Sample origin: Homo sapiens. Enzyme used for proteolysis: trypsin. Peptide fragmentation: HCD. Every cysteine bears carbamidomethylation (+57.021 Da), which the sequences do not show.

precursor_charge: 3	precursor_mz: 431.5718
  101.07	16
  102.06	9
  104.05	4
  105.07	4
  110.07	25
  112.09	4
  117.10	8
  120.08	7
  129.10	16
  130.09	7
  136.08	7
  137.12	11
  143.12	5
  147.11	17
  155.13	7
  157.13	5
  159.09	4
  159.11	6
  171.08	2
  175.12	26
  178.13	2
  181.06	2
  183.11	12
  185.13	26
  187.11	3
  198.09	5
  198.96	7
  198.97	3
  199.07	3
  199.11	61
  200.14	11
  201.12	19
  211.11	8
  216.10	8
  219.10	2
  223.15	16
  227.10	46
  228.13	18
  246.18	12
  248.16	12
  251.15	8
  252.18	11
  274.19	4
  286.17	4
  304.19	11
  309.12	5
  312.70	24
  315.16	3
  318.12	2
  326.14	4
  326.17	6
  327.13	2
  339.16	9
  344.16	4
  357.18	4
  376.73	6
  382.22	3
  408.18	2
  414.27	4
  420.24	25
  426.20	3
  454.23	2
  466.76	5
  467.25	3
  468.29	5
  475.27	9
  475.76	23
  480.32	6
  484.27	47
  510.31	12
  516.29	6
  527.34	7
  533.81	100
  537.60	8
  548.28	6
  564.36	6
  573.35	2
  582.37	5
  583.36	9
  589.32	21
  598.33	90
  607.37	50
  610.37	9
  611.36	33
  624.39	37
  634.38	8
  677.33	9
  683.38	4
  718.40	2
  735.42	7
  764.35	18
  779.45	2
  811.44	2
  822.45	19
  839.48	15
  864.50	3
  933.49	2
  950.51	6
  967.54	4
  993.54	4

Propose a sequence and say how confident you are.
{"PEVQSQPPRVR": "99%"}

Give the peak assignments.
101.07: Imm-Q; 102.06: Imm-E; 112.09: Imm-R-NH3; 175.12: y1; 198.09: internal QS-H2O; 199.11: a2; 200.14: internal VQ-CO; 216.10: internal QS; 227.10: b2; 228.13: internal VQ; 274.19: y2; 304.19: y5-NH3++; 312.70: y5++; 315.16: internal VQS; 326.14: internal QSQ-H2O; 326.17: b3; 339.16: internal EVQ-H2O; 344.16: internal QSQ; 357.18: internal EVQ; 376.73: y6++; 420.24: y7++; 454.23: b4; 475.27: y8-H2O++; 475.76: y8-NH3++; 484.27: y8++; 510.31: y4-NH3; 527.34: y4; 533.81: y9++; 589.32: y10-H2O++; 598.33: y10++; 607.37: y5-NH3; 624.39: y5; 735.42: y6-NH3; 822.45: y7-NH3; 839.48: y7; 950.51: y8-NH3; 967.54: y8